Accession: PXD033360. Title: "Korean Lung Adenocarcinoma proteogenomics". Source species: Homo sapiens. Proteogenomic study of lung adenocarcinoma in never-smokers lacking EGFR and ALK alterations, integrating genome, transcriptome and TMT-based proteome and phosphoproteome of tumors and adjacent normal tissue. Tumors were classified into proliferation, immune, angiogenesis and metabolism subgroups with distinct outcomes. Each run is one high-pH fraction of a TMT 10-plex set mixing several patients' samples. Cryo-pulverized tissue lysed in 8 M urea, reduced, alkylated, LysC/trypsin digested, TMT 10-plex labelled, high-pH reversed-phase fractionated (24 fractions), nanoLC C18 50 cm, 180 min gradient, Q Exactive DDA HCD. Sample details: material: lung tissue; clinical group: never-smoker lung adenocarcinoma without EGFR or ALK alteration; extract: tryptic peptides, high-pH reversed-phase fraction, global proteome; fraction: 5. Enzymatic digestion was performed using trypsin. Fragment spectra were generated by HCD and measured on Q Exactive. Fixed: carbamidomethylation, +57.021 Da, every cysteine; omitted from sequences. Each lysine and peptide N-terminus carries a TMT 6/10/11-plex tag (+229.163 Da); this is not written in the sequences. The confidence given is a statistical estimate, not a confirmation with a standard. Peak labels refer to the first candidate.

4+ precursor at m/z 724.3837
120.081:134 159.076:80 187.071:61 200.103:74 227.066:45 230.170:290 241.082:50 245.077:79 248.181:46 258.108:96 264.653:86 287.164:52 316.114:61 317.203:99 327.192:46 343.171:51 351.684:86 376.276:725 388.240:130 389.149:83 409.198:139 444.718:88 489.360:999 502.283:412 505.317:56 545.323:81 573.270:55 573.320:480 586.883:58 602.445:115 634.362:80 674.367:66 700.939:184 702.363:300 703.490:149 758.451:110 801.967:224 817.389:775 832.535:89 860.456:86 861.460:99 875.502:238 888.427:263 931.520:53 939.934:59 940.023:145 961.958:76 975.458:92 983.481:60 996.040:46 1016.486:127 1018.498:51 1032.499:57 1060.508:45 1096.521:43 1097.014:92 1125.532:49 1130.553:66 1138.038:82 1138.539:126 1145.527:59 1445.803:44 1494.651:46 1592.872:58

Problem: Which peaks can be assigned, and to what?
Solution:
489.360  y_2
817.389  b_6
376.276  y_1
573.320  b_4
502.283  b_3
702.363  b_5
230.170  whole tag
888.427  b_7
875.502  y_13^2
801.967  y_12^2
700.939  y_10^2
703.490  y_4
940.023  y_14^2
120.081  F immonium
388.240  b_2
1016.486  b_8
1138.539  b_19-17^2
602.445  y_3
758.451  y_11^2
317.203  b_1
258.108  int. QE
975.458  b_16^2
1097.014  b_18^2 13C
832.535  y_5
1138.038  b_19-18^2
545.323  a_4
159.076  int. DA-28
245.077  int. ED
200.103  int. AQ
674.367  a_5
187.071  int. DA
316.114  int. AED
1145.527  b_9
939.934  b_15^2
586.883  y_8^2
1494.651  b_12
227.066  int. ED-18
1096.521  b_18^2

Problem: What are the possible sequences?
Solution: SANAEDAQEFSDVERAIETLIK
Certainty: 0.99

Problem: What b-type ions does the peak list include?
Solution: b1, b2, b3, b4, b5, b6, b7, b8, b9, b12, b15, b16 and b18.